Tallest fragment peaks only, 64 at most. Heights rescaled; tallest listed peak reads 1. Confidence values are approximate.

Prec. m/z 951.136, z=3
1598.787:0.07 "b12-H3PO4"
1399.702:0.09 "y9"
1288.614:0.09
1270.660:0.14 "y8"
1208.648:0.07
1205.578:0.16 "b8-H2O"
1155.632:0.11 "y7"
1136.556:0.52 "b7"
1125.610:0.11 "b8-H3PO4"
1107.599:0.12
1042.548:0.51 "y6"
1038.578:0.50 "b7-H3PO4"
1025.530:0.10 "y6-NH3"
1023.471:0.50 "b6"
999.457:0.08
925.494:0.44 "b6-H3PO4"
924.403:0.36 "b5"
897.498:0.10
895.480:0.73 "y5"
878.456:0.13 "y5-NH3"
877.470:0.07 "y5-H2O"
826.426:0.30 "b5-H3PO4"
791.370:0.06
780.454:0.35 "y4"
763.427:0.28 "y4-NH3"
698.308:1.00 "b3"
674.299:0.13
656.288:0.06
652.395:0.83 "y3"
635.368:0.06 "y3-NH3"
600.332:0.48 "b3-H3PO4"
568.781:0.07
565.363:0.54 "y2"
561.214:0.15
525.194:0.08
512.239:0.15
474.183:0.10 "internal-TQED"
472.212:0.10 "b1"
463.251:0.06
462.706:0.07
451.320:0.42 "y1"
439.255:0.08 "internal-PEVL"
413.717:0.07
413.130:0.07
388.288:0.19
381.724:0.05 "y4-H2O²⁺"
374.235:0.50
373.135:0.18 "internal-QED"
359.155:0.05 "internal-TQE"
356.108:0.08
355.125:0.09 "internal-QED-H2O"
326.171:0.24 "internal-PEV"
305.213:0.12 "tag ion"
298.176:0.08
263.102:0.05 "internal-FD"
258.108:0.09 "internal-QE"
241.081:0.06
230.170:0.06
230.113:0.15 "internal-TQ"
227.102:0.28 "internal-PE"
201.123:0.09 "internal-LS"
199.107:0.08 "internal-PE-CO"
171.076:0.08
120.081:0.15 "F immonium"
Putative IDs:
1. (+304.21)-S(+79.97)PEPEVLSTQEDLFDQSNK(+304.21) (very strong)
Modified residues: a TMTpro tag on the N-terminus, phosphorylation on S1 and a TMTpro tag on K19
Theoretical neutral mass: 2850.3821 Da
Backbone bonds with an ion: 14 of 18
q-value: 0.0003
Species: Homo sapiens
Neutral mass: 2850.386 Da

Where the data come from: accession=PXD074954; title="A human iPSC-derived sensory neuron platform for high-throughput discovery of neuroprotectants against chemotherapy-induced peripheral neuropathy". The sample was sourced from Homo sapiens. Conditions of this sample: run type: fraction series; extract: Fe-NTA phosphopeptide enrichment; fraction: 9. Protein cleavage by trypsin. Spectra from Orbitrap Ascend, fragmentation method HCD.